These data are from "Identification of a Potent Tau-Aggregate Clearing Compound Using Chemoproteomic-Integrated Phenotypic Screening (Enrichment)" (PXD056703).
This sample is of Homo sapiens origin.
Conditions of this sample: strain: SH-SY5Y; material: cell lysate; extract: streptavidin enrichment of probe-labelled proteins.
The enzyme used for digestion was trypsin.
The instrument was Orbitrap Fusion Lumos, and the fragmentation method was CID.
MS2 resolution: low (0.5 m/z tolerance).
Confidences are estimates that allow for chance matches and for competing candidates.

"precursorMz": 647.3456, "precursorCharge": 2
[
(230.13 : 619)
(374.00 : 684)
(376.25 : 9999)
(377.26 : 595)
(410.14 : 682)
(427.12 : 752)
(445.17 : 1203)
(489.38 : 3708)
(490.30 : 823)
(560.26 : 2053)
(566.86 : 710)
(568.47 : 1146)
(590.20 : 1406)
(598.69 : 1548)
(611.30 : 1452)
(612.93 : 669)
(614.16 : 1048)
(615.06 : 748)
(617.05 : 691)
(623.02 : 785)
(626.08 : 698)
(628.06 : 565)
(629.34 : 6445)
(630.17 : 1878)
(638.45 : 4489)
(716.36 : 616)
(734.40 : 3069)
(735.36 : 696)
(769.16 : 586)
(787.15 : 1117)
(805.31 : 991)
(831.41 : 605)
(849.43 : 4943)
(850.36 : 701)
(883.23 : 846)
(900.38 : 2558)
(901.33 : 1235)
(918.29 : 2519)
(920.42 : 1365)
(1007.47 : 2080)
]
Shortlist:
- TGQSADSGTIK[+229.1629]: confident
Mods: a TMT 6/10/11-plex tag on K11
Molecular formula: C50[13C]4H93N14[15N]O21
Intensity explained: 77%
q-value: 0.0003
Protein: Golgi-associated PDZ and coiled-coil motif-containing protein (GOPC, Q9HD26)
Taxon: Homo sapiens
Order not shown by the fragments: T1-G2, S7-G8
Peak identities: 374.00 [b4]; 376.25 [y1]; 377.26 [y1 isotope]; 427.12 [b5-H2O]; 445.17 [b5]; 489.38 [y2]; 490.30 [y2 isotope]; 560.26 [b6]; 568.47 [y9 2+]; 590.20 [y3]; 629.34 [y4-H2O or b7-H2O]; 638.45 [precursor-H2O 2+]; 716.36 [y5-H2O]; 734.40 [y5]; 735.36 [y5 isotope]; 805.31 [b9]; 831.41 [y6-H2O]; 849.43 [y6]; 850.36 [y6 isotope]; 900.38 [b10-H2O]; 918.29 [b10]; 920.42 [y7]; 1007.47 [y8]